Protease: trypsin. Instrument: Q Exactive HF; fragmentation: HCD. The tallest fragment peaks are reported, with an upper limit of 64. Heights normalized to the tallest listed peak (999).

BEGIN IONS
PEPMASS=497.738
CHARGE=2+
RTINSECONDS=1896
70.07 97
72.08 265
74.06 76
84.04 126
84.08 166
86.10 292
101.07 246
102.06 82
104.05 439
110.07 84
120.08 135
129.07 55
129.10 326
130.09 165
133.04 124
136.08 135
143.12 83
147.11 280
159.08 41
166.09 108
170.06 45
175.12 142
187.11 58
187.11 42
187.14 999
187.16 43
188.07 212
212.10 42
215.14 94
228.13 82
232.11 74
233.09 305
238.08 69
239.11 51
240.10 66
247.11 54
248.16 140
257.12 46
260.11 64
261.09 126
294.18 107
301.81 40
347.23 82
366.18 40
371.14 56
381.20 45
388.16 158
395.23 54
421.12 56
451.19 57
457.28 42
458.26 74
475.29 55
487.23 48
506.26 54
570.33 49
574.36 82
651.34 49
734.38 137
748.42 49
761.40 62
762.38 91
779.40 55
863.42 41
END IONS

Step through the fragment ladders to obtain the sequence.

For the precursor at m/z 497.738 in charge state 2+, the neutral mass is 993.461 Da.

From a start of water plus a proton (19.018), the y ions read from the C-terminal end:
y1 147.11: +128.09 = K
y2 248.16: +101.05 = T
y3 347.23: +99.07 = V
y4 475.29: +128.06 = Q
y5 574.36: +99.07 = V
y6 734.38: +160.02 = C(+57.02)
y7 863.42: +129.04 = E
Last y ion to MH+: 131.05 = M

b ladder, starting at 1.007 for a proton, read from the N-terminus:
b2 261.09: +260.08 = a gap consistent with E + M
b3 421.12: +160.03 = C(+57.02)

The match is the peptide MEC(+57.02)VQVTK. Its calculated mass is 993.462 Da.

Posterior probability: 99%
Matched peaks:
y1	147.11
y2	248.16
y3	347.23
y4	475.29
y5	574.36
y6	734.38
y7	863.42
b2	261.09
b3	421.12
y1-H2O	129.10
y1-NH3	130.09
y4-H2O	457.28
y4-NH3	458.26
a2	233.09
int(C(+57.02)VQ)	388.16
int(C(+57.02)VQV)	487.23
imm. V	72.08
imm. T	74.06
imm. E-H2O	84.04
imm. K-NH3	84.08
imm. Q	101.07
imm. E	102.06
imm. M	104.05
imm. C(cam)	133.04